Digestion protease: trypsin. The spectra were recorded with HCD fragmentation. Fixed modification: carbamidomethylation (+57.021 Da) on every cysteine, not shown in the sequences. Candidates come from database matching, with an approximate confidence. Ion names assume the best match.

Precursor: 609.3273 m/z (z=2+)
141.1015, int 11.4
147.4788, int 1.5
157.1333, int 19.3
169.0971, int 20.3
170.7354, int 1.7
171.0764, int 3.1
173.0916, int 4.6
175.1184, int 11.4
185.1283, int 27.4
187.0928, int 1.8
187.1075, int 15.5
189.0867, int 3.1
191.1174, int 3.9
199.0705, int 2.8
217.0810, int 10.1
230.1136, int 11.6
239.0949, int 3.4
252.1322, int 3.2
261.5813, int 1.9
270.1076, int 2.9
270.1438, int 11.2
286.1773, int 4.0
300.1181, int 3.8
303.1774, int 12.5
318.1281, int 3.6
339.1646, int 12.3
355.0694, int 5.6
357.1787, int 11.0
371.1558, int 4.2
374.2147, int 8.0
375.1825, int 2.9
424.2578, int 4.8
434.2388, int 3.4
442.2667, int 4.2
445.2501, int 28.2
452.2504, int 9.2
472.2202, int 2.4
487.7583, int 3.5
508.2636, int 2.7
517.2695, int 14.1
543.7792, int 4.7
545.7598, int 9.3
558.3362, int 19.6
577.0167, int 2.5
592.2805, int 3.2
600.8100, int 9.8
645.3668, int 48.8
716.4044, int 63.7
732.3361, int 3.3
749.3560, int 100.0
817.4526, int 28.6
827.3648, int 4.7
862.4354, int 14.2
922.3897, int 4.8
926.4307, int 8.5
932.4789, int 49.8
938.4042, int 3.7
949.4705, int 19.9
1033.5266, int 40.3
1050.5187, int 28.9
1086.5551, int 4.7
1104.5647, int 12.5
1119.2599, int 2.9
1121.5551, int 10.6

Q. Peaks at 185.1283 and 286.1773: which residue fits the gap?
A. Measured gap 101.0490 versus residue mass 101.0477: a match to threonine (T).

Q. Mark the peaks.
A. y1 +R = 175.12; y2 +Q = 303.18; y3 +A = 374.21; y4 +A = 445.25; y5 +I = 558.34; y6 +S = 645.37; y7 +A = 716.40; y8 +T = 817.45; y9 +N[Deamidated] = 932.48; y10 +T = 1033.53; y10^2 = 517.27; y11 +A = 1104.56; b2 +IA = 185.13; b3 +T = 286.18; y10-H2O^2 = 508.26; y11-H2O = 1086.56; y11-H2O^2 = 543.78; a2 = 157.13; prec-NH3^2 = 600.81; internal AT = 173.09; internal TN[Deamidated]-CO = 189.09; internal TN[Deamidated]-H2O = 199.07; internal TN[Deamidated] = 217.08; internal TN[Deamidated]T-H2O = 300.12; internal TN[Deamidated]T = 318.13

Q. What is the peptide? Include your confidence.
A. IATN[Deamidated]TASIAAQR, 99%

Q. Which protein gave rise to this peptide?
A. Flagellin (AZI86_09405, A0A150WRX7, Bdellovibrio bacteriovorus), residues 5 to 16; the same sequence is also encoded elsewhere (other genes: 4).

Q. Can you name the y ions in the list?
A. y1, y2, y3, y4, y5, y6, y7, y8, y9, y10 and y11.